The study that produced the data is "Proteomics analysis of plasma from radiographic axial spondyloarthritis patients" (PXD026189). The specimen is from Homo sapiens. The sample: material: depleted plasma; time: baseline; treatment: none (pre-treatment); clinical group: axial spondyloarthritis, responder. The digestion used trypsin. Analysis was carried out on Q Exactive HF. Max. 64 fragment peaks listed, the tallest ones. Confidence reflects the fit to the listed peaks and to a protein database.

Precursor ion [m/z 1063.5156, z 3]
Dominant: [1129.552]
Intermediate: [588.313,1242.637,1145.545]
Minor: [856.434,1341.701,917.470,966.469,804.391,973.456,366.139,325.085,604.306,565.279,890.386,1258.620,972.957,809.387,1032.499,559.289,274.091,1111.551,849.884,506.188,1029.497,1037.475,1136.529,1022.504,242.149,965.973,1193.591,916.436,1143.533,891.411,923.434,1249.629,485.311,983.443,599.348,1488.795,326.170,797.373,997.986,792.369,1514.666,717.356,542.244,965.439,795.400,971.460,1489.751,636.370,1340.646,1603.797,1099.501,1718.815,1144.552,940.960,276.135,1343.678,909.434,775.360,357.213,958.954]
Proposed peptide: KKEVYM(ox)P(ox)SSIFQDDFVIPDISEPGTWK (prob. 65%); none of these (prob. 35%)
Measured neutral mass: 3187.525 Da
Assignments: 276.135: FQ internal, 326.170: IPD internal, 357.213: KEV internal, 485.311: b4, 506.188: FQDD internal, 542.244: PDISE internal, 565.279: y10²⁺, 588.313: y5, 717.356: y6, 795.400: b6, 804.391: y7, 917.470: y8, 965.439: b16-NH3²⁺, 1032.499: y9, 1111.551: y10-H2O, 1129.552: y10, 1242.637: y11, 1340.646: b23-H2O²⁺, 1341.701: y12, 1603.797: y14, 1718.815: y15